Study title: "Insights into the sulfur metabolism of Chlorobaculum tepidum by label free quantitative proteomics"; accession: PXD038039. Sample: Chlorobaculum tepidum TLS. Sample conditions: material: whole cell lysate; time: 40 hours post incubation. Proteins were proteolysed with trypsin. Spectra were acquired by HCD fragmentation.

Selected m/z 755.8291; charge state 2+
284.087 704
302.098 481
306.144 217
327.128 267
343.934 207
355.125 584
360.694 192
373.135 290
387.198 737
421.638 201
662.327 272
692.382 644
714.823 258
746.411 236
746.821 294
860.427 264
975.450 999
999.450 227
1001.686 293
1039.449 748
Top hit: EGDAVDDFM[Oxidation]KPDR
Confidence: 0.90
Calculated mass: 1509.6406 Da
Error: +2.0 ppm
Bond coverage: 5 of 12
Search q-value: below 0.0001
Protein match: UDP-glucose 6-dehydrogenase (CT1177, Q8KD77)
Residues: 158-170
Peak identities:
y3 +PDR	387.198
y5 +M[Oxidation]K	662.327
y8 +DDF	1039.449
b3 +EGD	302.098
b4 +A	373.135
y7-CH4SO	860.427
y8-CH4SO	975.450
b3-H2O	284.087
b4-H2O	355.125
parent-H2O++	746.821